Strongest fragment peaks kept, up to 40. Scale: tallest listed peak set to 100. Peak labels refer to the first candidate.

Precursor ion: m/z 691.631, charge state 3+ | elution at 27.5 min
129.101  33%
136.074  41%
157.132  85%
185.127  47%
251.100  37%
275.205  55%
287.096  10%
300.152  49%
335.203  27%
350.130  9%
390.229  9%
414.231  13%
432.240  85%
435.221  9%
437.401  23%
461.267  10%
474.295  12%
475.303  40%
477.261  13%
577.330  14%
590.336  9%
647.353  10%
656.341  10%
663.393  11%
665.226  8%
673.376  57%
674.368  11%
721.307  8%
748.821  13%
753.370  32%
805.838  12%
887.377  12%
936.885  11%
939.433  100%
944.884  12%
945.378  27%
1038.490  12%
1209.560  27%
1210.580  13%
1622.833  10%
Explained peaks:
y8	939.433
y9 +V	1038.490
y11 +GN	1209.560
y14²⁺ +GDD	748.821
y15²⁺ +N	805.838
y16²⁺ +Y	887.377
y17²⁺ +D	944.884
b2 +LA	185.127
b3 +D	300.152
a2	157.132
imm(Y)	136.074
Sequence: LADYNGDDGNVGEYEADKQ
Confidence: 90%
Modified residues: none
Formula: C86H125N23O37
From protein: Protein GOLM2 (GOLM2, Q6P4E1)

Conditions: The sample material stems from Homo sapiens. The data were collected using HCD fragmentation.